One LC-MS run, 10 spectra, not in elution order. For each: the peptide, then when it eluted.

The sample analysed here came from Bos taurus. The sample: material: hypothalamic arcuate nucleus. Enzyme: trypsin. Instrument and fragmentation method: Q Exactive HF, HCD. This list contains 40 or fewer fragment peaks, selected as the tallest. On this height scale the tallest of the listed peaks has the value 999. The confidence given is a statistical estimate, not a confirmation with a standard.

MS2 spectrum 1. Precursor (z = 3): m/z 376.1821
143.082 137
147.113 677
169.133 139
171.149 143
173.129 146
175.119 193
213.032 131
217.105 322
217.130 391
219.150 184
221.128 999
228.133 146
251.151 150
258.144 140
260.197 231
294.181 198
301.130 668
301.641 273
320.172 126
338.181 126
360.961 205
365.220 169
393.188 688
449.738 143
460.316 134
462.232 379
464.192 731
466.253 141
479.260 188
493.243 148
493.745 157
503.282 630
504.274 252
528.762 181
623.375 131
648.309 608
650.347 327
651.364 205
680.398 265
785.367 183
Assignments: 147.113 (y1) | 294.181 (y2) | 365.220 (y3) | 479.260 (y4) | 301.130 (b2) | 464.192 (b3) | 462.232 (y4-NH3)
Top hit: YHYPSNAFK
Certainty: very strong
tR = 34.9 min

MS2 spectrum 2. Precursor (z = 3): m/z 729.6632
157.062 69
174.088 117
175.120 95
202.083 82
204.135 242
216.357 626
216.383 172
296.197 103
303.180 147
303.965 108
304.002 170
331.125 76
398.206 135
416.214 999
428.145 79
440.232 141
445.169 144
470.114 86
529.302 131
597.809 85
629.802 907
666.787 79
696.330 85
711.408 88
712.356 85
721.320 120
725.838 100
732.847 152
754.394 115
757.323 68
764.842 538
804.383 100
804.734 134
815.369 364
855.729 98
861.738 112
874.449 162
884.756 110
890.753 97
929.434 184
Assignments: 175.120 (y1) | 303.180 (y2) | 440.232 (y3) | 754.394 (y6) | 666.787 (y11(2+)) | 764.842 (y13(2+)) | 815.369 (y14(2+)) | 929.434 (y16(2+)) | 202.083 (b2) | 445.169 (b4) | 732.847 (y13-CH4SO(2+)) | 428.145 (b4-NH3) | 174.088 (a2) | 331.125 (internal SQD)
Top hit: NSQDITPVDNSM[Oxidation]DSNIHQR
Certainty: very strong
tR = 29.3 min

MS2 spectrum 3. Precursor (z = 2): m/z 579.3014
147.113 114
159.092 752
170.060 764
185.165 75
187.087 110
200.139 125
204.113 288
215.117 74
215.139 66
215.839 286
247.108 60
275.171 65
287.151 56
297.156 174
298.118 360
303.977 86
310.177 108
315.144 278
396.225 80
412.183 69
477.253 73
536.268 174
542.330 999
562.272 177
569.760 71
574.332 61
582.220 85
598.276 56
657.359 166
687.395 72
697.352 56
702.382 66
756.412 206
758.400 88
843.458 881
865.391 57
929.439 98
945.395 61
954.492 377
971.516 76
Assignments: 147.113 (y1) | 542.330 (y5) | 657.359 (y6) | 843.458 (y8) | 971.516 (y9) | 315.144 (b2) | 954.492 (y9-NH3) | 477.253 (y9-H2O(2+)) | 298.118 (b2-NH3) | 287.151 (a2) | 297.156 (internal PAQ) | 396.225 (internal PAQV) | 412.183 (internal DPAQ) | 159.092 (imm W)
Top hit: WQSVDPAQVK
Certainty: very strong
tR = 43.5 min

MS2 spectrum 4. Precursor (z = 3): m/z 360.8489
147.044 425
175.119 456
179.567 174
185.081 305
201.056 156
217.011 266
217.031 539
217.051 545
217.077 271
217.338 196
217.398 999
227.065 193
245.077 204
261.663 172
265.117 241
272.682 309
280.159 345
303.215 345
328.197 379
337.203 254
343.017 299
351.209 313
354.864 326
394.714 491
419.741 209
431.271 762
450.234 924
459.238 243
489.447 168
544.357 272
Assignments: 175.119 (y1) | 303.215 (y2) | 431.271 (y3) | 544.357 (y4) | 272.682 (y4(2+)) | 337.203 (y5(2+)) | 394.714 (y6(2+)) | 459.238 (y7(2+)) | 328.197 (y5-H2O(2+)) | 450.234 (y7-H2O(2+)) | 265.117 (a2) | 227.065 (internal ED-H2O) | 245.077 (internal ED)
Top hit: YEDEIQKR
Certainty: very strong
tR = 17.9 min

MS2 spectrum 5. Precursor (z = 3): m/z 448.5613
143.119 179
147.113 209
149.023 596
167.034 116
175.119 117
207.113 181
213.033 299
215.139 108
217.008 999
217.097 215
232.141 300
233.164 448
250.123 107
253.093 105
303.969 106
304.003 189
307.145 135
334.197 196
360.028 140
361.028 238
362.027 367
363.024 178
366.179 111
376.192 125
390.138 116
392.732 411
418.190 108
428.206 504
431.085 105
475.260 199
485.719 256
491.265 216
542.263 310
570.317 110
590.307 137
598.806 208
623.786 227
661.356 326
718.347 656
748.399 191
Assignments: 175.119 (y1) | 376.192 (y3) | 475.260 (y4) | 718.347 (y7) | 428.206 (y8(2+)) | 485.719 (y9(2+)) | 542.263 (y10(2+)) | 598.806 (y11(2+)) | 233.164 (a2) | 366.179 (internal LDH)
Top hit: FLLDHGADVNSR
Certainty: very strong
tR = 46.7 min

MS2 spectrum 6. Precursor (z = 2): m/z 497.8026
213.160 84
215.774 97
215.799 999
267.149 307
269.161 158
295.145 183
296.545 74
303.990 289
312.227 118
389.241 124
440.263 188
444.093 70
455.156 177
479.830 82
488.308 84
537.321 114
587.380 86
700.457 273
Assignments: 389.241 (y3) | 488.308 (y4) | 587.380 (y5) | 700.457 (y6) | 295.145 (b2) | 267.149 (a2) | 312.227 (internal LVV)
Top hit: FFLVVIEK
Certainty: very strong
tR = 93.3 min

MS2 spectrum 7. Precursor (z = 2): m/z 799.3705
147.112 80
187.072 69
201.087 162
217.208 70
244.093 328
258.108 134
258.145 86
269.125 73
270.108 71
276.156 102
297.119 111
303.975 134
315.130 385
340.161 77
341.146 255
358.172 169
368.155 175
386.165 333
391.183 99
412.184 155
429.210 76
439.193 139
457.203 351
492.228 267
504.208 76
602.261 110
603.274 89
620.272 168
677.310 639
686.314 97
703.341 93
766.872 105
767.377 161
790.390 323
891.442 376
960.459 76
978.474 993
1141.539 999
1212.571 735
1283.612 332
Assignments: 147.112 (y1) | 276.156 (y2) | 391.183 (y3) | 492.228 (y4) | 677.310 (y6) | 790.390 (y7) | 891.442 (y8) | 978.474 (y9) | 1141.539 (y10) | 1212.571 (y11) | 1283.612 (y12) | 244.093 (b3) | 315.130 (b4) | 386.165 (b5) | 457.203 (b6) | 620.272 (b7) | 258.145 (y2-H2O) | 297.119 (b4-H2O) | 368.155 (b5-H2O) | 439.193 (b6-H2O) | 602.261 (b7-H2O) | 358.172 (a5) | 429.210 (a6) | 187.072 (internal GE) | 201.087 (internal EA) | 258.108 (internal GEA)
Top hit: GGEAAAYSTLGQTDEK
Certainty: very strong
tR = 36.8 min

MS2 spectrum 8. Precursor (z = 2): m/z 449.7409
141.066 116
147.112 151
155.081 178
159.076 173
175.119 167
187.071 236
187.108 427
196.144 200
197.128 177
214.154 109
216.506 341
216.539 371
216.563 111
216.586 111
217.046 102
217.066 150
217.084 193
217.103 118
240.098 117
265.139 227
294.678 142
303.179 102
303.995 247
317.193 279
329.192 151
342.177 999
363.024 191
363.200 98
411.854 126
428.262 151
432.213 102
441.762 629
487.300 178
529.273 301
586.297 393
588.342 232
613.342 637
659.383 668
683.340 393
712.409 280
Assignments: 175.119 (y1) | 329.192 (y3) | 428.262 (y4) | 613.342 (y6) | 712.409 (y7) | 187.071 (b2) | 159.076 (a2)
Top hit: GEVGQVGPR
Certainty: very strong
tR = 21.4 min

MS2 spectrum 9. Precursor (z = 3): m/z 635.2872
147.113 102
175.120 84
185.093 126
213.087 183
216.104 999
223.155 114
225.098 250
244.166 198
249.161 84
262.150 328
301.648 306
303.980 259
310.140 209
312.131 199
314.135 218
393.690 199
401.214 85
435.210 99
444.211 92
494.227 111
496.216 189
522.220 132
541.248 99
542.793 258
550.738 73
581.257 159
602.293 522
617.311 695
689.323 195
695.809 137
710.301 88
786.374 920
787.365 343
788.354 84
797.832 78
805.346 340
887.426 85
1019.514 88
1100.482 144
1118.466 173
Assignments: 175.120 (y1) | 262.150 (y2) | 602.293 (y6) | 301.648 (y6(2+)) | 689.323 (y7) | 786.374 (y8) | 393.690 (y8(2+)) | 887.426 (y9) | 444.211 (y9(2+)) | 225.098 (b2) | 312.131 (b3) | 496.216 (b5) | 805.346 (b8) | 1118.466 (b11) | 435.210 (y9-H2O(2+)) | 541.248 (y11-H2O(2+)) | 695.809 (y14-H2O(2+)) | 788.354 (y16-NH3(2+)) | 550.738 (b11-H2O(2+)) | 185.093 (internal SP) | 213.087 (internal PD) | 310.140 (internal PPD) | 314.135 (internal PDT) | 494.227 (internal PSPPD) | 522.220 (internal PPDPD)
Top hit: SHSPSPPDPDTPSPAGDSR
Certainty: very strong
tR = 27.4 min

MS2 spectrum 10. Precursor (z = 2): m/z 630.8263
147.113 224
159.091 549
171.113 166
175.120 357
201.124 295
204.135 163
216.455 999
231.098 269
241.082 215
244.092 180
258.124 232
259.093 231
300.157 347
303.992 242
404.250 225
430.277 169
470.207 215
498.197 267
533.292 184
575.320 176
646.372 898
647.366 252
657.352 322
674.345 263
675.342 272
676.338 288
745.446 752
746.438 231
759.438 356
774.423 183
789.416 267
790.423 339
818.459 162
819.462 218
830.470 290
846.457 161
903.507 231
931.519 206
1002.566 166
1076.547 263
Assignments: 147.113 (y1) | 204.135 (y2) | 404.250 (y4) | 533.292 (y5) | 646.372 (y6) | 745.446 (y7) | 931.519 (y8) | 1002.566 (y9) | 259.093 (b2) | 241.082 (b2-H2O) | 498.197 (b4-H2O) | 231.098 (a2) | 159.091 (imm W)
Top hit: EEAWVLETVGK
Certainty: very strong
Likely co-fragmented peptide: LADMALALESAR (2+), giving 175.120 (y1) | 300.157 (b3) | 759.438 (y7) | 830.470 (y8) | 1076.547 (y10)
tR = 74.1 min